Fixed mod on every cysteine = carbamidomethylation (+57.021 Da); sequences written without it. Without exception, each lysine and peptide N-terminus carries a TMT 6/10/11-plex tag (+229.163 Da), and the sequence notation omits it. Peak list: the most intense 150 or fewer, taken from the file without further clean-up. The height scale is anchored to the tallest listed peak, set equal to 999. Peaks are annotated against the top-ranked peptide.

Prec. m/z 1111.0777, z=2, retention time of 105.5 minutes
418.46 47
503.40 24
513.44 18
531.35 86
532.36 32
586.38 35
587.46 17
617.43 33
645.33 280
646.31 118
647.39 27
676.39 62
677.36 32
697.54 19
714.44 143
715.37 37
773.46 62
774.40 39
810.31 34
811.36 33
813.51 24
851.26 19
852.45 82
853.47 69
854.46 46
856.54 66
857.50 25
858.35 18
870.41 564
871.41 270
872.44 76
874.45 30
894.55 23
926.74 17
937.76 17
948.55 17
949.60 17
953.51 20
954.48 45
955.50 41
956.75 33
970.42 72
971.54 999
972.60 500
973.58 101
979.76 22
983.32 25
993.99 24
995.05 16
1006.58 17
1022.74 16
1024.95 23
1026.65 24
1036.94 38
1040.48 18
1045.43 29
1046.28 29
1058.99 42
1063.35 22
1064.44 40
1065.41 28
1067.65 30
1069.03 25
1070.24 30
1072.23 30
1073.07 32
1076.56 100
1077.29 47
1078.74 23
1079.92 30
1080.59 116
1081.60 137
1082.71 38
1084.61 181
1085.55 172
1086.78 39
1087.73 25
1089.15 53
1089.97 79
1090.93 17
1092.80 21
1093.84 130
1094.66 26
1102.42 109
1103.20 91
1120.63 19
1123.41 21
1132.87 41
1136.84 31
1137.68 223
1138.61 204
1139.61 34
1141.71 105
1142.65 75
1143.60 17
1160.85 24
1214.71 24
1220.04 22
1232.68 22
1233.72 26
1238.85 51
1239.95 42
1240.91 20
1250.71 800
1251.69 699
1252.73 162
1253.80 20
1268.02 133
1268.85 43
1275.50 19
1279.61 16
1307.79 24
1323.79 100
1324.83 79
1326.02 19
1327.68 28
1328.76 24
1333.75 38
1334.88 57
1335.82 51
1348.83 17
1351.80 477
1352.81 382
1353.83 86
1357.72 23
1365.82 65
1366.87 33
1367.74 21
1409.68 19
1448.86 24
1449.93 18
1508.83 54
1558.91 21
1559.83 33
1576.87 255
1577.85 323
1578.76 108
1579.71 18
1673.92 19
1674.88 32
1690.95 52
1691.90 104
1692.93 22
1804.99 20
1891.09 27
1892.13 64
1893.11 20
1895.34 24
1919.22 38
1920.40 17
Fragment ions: b7+ 971.54, y11+ 1250.71, y11+ isotope 1251.69, y7+ 870.41, b7+ isotope 972.60, b11+ 1351.80, b11+ isotope 1352.81, b4+ 645.33, y7+ isotope 871.41, y14+ 1576.87, y10+ 1137.68, b8+ 1084.61, a5+ 714.44, b4+ isotope 646.31, y9+ 1080.59, p-H2O++ 1102.42, b9+ 1141.71, a11+ 1323.79, b3+ 531.35, y7-H2O+ 852.45, b9+ isotope 1142.65, b6+ 856.54, y12+ 1365.82, y5+ 676.39, y6+ 773.46, y15+ 1690.95, b7-NH3+ 954.48, y6+ isotope 774.40, b11-H2O+ 1333.75, y14-NH3+ 1559.83, a4+ 617.43, y12+ isotope 1366.87, b3+ isotope 532.36, y5+ isotope 677.36, b8-NH3+ 1067.65, y11-NH3+ 1233.72, b6+ isotope 857.50, a3+ 503.40, b12+ 1448.86, y11-H2O+ 1232.68, b7-H2O+ 953.51, b12+ isotope 1449.93
Peptide: TSLNPNDLGPLPPGWEER (0.99)
Calculated mass: 2220.1378 Da | Precursor mass error: +1.4 ppm | Explained intensity: 61% | Backbone bonds with an ion: 9 of 17 | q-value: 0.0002 | Protein match: E3 ubiquitin-protein ligase NEDD4-like (NEDD4L, Q96PU5) | Observed mass: 2220.141 Da | Residues whose order the peaks leave open: T1-L3, P5-N6, P10-L11, G14-R18

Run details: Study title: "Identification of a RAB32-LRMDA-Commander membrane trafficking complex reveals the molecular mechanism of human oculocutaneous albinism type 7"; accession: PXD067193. Sample source (organism): Homo sapiens. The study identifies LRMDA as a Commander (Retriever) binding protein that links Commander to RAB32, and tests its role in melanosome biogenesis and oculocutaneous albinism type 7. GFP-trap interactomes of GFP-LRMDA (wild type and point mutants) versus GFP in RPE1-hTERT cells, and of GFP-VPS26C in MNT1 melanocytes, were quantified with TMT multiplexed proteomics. Sample conditions: material: GFP-trap pulldown from cultured cells; treatment: GFP-trap pull-down; method: TMT 10plex, high-pH fractionated, SPS-MS3, Proteome Discoverer result file. Digestion of the proteins employed trypsin. The spectra were recorded with CID fragmentation. Low-resolution MS/MS; allow 0.5 m/z on fragment masses.